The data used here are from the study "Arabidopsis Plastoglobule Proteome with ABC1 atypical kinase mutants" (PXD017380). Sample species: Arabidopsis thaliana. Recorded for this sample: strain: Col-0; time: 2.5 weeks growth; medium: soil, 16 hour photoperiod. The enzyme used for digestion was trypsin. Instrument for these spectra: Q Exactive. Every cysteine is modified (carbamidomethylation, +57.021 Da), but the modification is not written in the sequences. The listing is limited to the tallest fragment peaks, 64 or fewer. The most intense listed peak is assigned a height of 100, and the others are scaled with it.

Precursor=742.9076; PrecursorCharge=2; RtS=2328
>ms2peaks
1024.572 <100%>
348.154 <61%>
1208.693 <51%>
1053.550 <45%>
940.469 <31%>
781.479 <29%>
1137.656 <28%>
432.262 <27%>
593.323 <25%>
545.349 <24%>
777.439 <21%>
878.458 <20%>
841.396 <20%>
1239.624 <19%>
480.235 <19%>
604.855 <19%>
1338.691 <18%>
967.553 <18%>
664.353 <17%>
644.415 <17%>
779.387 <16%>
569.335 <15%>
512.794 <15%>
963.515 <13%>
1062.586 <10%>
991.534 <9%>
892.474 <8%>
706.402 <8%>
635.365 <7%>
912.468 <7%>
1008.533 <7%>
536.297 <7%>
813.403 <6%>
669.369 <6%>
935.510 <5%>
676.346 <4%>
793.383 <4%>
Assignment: FEALGWHVIWVK - 99%
Mods: none
Precursor mass error: +2.0 ppm
Matched intensity: 77%
Measured neutral mass: 1483.801 Da
Stretches of unproven order: none
Annotated peaks:
ion	m/z
b3	348.154
y3	432.262
internal GWHV	480.235
y8++	512.794
internal WHVI	536.297
y4	545.349
y9++	569.335
y10++	604.855
y5	644.415
y11++	669.369
y6	781.479
a7	813.403
b7	841.396
a8	912.468
b8	940.469
y7	967.553
y8	1024.572
b9	1053.550
y9	1137.656
y10	1208.693
b10	1239.624
b11	1338.691